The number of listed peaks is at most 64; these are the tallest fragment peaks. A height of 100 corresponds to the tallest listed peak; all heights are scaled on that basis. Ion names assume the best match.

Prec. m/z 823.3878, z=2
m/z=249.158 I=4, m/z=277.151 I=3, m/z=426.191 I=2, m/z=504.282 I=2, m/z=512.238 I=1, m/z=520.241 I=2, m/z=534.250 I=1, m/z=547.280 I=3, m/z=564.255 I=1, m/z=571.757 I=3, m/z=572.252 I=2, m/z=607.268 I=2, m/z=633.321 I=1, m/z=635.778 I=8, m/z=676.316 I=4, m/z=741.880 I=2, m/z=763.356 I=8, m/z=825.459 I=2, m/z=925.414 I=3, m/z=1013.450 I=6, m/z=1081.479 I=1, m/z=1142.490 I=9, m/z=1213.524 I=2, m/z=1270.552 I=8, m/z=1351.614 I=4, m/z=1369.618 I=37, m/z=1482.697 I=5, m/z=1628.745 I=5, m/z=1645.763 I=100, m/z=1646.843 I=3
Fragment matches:
* 249.158 = a2
* 277.151 = b2
* 504.282 = b5
* 547.280 = y4
* 607.268 = y10²⁺
* 633.321 = b6
* 635.778 = y11²⁺
* 676.316 = y5
* 763.356 = y6
* 1013.450 = y8
* 1081.479 = b10-H2O
* 1142.490 = y9
* 1213.524 = y10
* 1270.552 = y11
* 1351.614 = y12-H2O
* 1369.618 = y12
* 1482.697 = y13
* 1645.763 = precursor
Candidate: YLVGAESYSEKEDR (prob. 99%)
Modifications: none
Formula: C71H108N18O27
Error: -1.3 ppm
Residues whose order the peaks leave open: S7-Y8, K11-R14

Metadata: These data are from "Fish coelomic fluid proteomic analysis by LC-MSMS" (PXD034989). The protein sample was treated with trypsin for digestion. Mass spectrometer used: timsTOF Pro.